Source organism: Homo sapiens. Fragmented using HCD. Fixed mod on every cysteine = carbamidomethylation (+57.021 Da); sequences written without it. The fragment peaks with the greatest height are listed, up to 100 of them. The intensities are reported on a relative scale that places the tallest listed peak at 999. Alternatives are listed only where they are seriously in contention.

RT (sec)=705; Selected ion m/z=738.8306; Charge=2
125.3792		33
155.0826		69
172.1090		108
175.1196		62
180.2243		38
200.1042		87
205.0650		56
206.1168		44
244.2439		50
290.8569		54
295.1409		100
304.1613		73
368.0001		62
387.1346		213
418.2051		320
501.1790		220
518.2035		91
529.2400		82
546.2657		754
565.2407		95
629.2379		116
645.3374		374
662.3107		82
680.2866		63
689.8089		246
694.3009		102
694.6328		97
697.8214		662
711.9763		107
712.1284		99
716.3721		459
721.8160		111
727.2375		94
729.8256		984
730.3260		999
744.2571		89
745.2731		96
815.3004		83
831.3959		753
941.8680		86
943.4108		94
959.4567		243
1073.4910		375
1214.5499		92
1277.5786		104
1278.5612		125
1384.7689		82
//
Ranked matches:
1. QAGM[+15.9949]NQDAVQNER (prob. 99%)
Elemental formula: C56H93N21O24S
Share of listed intensity explained: 69%
Backbone bonds with an ion: 10 of 12
Protein match: Photoreceptor-specific nuclear receptor (NR2E3, Q9Y5X4)
Organism: Homo sapiens
Measured neutral mass: 1475.647 Da
Matched peaks: y1 at 175.1196, y2 at 304.1613, y3 at 418.2051, y4 at 546.2657, y5 at 645.3374, y6 at 716.3721, y7 at 831.3959, y8 at 959.4567, y9 at 1073.4910, b2 at 200.1042, b5 at 518.2035, y4-NH3 at 529.2400, b4-NH3 at 387.1346, b5-NH3 at 501.1790, b6-NH3 at 629.2379, b7-NH3 at 744.2571, b8-NH3 at 815.3004, a2 at 172.1090, precursor-H2O++ at 729.8256, precursor-NH3++ at 730.3260, int(GM[+15.9949]) at 205.0650